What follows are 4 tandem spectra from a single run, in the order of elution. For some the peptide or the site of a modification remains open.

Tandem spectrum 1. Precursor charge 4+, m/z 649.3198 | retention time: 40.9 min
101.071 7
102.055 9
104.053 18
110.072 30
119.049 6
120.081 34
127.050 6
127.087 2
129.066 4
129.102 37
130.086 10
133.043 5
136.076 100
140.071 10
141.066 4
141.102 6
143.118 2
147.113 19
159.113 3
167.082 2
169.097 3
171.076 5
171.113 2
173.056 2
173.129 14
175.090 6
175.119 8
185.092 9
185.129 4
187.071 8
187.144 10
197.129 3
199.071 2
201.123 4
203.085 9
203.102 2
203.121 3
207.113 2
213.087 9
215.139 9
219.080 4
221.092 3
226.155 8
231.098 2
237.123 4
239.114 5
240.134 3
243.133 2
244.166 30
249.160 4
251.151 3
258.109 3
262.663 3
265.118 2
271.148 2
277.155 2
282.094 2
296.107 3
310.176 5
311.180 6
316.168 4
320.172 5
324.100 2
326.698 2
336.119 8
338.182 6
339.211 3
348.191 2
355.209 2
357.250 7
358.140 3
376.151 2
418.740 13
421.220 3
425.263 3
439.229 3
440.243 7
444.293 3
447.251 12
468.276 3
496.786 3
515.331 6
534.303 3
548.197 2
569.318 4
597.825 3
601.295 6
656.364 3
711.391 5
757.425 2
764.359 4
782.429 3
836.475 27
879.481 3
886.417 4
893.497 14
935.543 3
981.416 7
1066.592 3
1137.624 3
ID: KSVD[+57.0215]NYQEC[+57.0215]YLAMVPSHAVVAR
Confidence: 0.15
Also possible: K[+57.0215]SVDNYQEC[+57.0215]YLAMVPSHAVVAR (prob. 0.15); other (prob. 0.70)
Neutral mass: 2593.250 Da
Peak assignments (first sequence): 101.071 [imm. Q], 102.055 [imm. E], 104.053 [imm. M], 110.072 [imm. H], 133.043 [imm. C(cam)], 136.076 [imm. Y], 175.119 [y(1)], 316.168 [internal LAM], 326.698 [y(6)++], 348.191 [internal YLA], 418.740 [y(8)++], 421.220 [internal VPSH], 444.293 [y(4)], 468.276 [y(9)++], 515.331 [y(5)], 569.318 [y(11)++], 601.295 [b(5)], 764.359 [b(6)], 836.475 [y(8)], 935.543 [y(9)], 1066.592 [y(10)], 1137.624 [y(11)]

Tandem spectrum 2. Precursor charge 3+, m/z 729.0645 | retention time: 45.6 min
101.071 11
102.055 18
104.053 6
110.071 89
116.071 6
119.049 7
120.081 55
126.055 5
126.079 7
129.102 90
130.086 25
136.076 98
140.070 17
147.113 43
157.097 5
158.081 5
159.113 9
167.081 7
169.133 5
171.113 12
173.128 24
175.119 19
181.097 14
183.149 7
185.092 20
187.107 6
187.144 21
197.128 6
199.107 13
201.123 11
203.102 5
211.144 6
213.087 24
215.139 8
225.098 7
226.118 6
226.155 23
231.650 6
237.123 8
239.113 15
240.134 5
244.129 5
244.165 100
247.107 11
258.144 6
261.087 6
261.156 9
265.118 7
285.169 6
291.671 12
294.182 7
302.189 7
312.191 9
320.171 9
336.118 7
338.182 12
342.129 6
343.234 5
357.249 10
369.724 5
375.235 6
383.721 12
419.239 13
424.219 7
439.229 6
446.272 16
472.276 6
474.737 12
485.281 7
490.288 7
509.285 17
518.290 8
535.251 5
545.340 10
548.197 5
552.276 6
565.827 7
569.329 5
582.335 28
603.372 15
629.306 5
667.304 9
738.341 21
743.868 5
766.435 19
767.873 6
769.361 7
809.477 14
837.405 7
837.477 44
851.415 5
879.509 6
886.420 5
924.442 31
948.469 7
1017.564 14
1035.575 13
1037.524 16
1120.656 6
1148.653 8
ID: RHPVLYAPTILSVAN[+0.9840]QYNK
Confidence: 0.95
Also possible: none close
Cleavages seen: 14 of 18; Neutral mass: 2184.172 Da
Peak assignments: 101.071 [imm. Q], 110.071 [imm. H], 129.102 [y(1)-H2O], 130.086 [y(1)-NH3], 136.076 [imm. Y], 147.113 [y(1)], 187.107 [b(3)-H2O++], 240.134 [internal SVA-H2O], 244.129 [y(2)-NH3], 258.144 [internal SVA], 261.156 [y(2)], 294.182 [internal PTI-H2O], 302.189 [b(5)++], 312.191 [internal PTI], 383.721 [b(6)++], 419.239 [b(7)++], 424.219 [y(3)], 472.276 [b(4)-H2O], 490.288 [b(4)], 509.285 [b(9)-H2O++], 518.290 [b(9)++], 535.251 [y(4)-NH3], 552.276 [y(4)], 565.827 [b(10)-H2O++], 603.372 [b(5)], 667.304 [y(5)], 738.341 [y(6)], 766.435 [b(6)], 809.477 [a(7)], 837.405 [y(7)], 837.477 [b(7)], 924.442 [y(8)], 1017.564 [b(9)-H2O], 1035.575 [b(9)], 1037.524 [y(9)], 1120.656 [a(10)], 1148.653 [b(10)]

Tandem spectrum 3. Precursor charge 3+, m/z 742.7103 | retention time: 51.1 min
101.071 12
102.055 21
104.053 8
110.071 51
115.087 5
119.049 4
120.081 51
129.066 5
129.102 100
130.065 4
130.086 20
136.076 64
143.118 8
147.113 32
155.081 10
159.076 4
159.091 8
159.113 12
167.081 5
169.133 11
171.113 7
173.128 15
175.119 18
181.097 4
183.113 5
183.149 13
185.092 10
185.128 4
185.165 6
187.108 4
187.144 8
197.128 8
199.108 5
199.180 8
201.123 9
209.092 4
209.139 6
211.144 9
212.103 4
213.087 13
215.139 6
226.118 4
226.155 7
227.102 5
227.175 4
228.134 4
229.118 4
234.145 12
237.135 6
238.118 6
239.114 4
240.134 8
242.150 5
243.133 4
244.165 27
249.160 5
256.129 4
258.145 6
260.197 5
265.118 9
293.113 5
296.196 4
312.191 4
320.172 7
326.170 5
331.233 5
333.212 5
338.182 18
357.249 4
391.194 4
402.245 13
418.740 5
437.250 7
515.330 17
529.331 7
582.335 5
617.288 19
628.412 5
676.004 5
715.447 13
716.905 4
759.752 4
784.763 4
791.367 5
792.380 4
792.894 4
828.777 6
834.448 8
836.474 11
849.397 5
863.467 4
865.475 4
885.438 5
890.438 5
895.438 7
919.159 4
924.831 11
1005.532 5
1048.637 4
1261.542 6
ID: SLHVLDTFDGH[+57.0215]FDGVPVVSK
Confidence: 0.25
Also possible: other (prob. 0.75)
Neutral mass: 2225.109 Da
Peak assignments: 110.071 [imm. H], 120.081 [imm. F], 129.102 [y(1)-H2O], 130.086 [y(1)-NH3], 147.113 [y(1)], 173.128 [a(2)], 183.113 [b(2)-H2O], 201.123 [b(2)], 234.145 [y(2)], 296.196 [internal VPV], 320.172 [b(3)-H2O], 333.212 [y(3)], 338.182 [b(3)], 437.250 [b(4)], 529.331 [y(5)], 676.004 [y(18)+++], 849.397 [b(15)++], 895.438 [y(16)++]

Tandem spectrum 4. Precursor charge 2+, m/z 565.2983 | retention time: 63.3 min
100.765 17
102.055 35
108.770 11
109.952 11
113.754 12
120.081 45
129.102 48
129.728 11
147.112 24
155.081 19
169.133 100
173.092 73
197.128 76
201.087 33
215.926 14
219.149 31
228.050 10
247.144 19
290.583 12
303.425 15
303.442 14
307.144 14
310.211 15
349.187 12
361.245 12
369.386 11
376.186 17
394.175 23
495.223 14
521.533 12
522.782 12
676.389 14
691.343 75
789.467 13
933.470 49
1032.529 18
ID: PVLEPVTSC[+57.0215]K
Confidence: 0.99
Also possible: none close
Cleavages seen: 8 of 9; Neutral mass: 1128.582 Da
Peak assignments: 102.055 [imm. E], 129.102 [y(1)-H2O], 147.112 [y(1)], 169.133 [a(2)], 197.128 [b(2)], 307.144 [y(2)], 310.211 [b(3)], 394.175 [y(3)], 495.223 [y(4)], 691.343 [y(6)], 933.470 [y(8)], 1032.529 [y(9)]

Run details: Enzyme: trypsin. Acquisition was done on Q Exactive HF-X.